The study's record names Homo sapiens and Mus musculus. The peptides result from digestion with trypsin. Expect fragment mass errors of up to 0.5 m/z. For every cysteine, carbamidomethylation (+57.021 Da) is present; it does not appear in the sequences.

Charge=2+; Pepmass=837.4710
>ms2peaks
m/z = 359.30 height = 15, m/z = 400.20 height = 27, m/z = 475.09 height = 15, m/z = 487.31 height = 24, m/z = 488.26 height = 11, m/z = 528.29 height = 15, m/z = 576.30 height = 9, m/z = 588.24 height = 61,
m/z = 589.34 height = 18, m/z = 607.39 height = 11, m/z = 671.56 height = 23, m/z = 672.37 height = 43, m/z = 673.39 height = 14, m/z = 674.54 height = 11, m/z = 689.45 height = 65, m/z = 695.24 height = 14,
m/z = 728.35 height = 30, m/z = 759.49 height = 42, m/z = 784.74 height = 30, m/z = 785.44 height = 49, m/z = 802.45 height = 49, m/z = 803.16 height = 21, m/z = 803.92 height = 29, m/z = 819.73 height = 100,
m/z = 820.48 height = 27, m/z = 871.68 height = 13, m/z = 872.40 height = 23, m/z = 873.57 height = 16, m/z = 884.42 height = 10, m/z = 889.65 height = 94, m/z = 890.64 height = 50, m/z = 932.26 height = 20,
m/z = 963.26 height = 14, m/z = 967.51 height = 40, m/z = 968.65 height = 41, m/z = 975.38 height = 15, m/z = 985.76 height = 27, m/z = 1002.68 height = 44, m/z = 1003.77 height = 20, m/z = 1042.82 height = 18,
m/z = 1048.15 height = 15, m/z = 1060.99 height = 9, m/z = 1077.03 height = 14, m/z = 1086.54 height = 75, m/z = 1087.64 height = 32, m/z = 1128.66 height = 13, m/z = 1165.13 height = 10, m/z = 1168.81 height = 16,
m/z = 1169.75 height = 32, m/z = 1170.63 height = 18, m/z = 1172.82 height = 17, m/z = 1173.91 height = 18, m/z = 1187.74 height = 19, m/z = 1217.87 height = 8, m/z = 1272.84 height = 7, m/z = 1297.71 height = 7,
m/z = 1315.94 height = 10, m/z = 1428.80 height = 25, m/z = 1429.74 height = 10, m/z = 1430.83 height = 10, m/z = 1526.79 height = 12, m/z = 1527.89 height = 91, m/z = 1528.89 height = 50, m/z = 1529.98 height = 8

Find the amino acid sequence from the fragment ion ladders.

The precursor has m/z 837.4710 and charge 2+, which gives a neutral mass of 1672.927 Da.

From the C-terminus, the y series, with water plus one proton (19.018) as its origin:
y? 359.30: +340.28 = a gap (residues unknown)
y? 487.31: +128.01 = K/Q
y? 588.24: +100.93 = T
y? 689.45: +101.21 = T
y? 802.45: +113.00 = L/I
y? 889.65: +87.20 = S
y? 1002.68: +113.03 = L/I
y? 1172.82: +170.14 = a gap, perhaps A + V, or G + L/I
Last y ion to MH+: 501.11 = a gap (residues unknown)

b series, N-terminal residue first, counted from a proton (1.007):
b? 672.37: +671.36 = a gap (residues unknown)
b? 785.44: +113.07 = L/I
b? 872.40: +86.96 = S
b? 1086.54: +214.14 = a gap, perhaps D + V, or L/I + T
b? 1187.74: +101.20 = T
b? 1428.80: +241.06 = a gap, perhaps K/Q + L/I
b? 1527.89: +99.09 = V
Step from the last b ion to MH+ less water: 128.03 = K/Q

The complement of y 359.30 lies 113.16 from b 1428.80: L/I

Sequence with mass gaps: [501.11][170.14]LSLTT(K/Q)LV(K/Q). Each L may be isoleucine.

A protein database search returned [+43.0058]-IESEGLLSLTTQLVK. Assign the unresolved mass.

Gap 501.11 -> [+43.0058]-IESE (501.207)
Gap 170.14 -> GL (170.106)
Whole peptide: calculated 1672.925 Da, measured 1672.927.

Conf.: 0.90
Explained peaks: {"359.30": "y3", "487.31": "y4", "588.24": "y5", "689.45": "y6", "802.45": "y7", "889.65": "y8", "1002.68": "y9", "1172.82": "y11", "759.49": "y14 2+", "672.37": "b6", "785.44": "b7", "872.40": "b8", "1086.54": "b10", "1187.74": "b11", "1428.80": "b13", "1527.89": "b14", "967.51": "b9-H2O", "1297.71": "b12-H2O", "589.34": "y5 13C", "673.39": "b6 13C", "873.57": "b8 13C", "890.64": "y8 13C", "1003.77": "y9 13C", "1087.64": "b10 13C", "1429.74": "b13 13C", "1528.89": "b14 13C"}